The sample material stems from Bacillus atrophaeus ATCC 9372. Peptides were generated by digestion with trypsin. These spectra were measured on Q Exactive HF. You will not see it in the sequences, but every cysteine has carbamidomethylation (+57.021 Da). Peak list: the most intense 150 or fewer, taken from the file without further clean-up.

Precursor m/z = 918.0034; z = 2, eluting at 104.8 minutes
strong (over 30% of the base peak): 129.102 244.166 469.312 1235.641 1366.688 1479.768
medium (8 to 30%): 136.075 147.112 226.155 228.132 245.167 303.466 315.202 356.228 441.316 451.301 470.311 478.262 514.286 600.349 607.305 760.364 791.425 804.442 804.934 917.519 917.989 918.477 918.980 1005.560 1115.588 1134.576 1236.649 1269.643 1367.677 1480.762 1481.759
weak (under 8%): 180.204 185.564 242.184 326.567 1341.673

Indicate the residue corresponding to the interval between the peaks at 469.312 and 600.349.
Here the gap is 131.037, a match for methionine (M) with its residue mass of 131.040.

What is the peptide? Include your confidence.
  GGIKLMTETLALEYAPK (99%)

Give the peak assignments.
129.102 -> y(1)-H2O, 136.075 -> Imm-Y, 147.112 -> y(1), 226.155 -> y(2)-H2O, 228.132 -> b(3), 242.184 -> internal IK, 244.166 -> y(2), 245.167 -> y(2) isotope, 315.202 -> y(3), 356.228 -> b(4), 441.316 -> a(5), 451.301 -> b(5)-H2O, 469.312 -> b(5), 478.262 -> y(4), 600.349 -> b(6), 607.305 -> y(5), 791.425 -> y(7), 804.442 -> y(14)++, 1005.560 -> y(9), 1115.588 -> b(11), 1235.641 -> y(11), 1236.649 -> y(11) isotope, 1366.688 -> y(12), 1479.768 -> y(13), 1480.762 -> y(13) isotope, 1481.759 -> y(13) 2nd isotope

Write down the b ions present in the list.
b3, b4, b5, b6 and b11.

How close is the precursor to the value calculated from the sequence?
With a calculated m/z of 918.0028, the error comes to +0.7 ppm.

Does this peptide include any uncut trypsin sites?
1 found, after K4.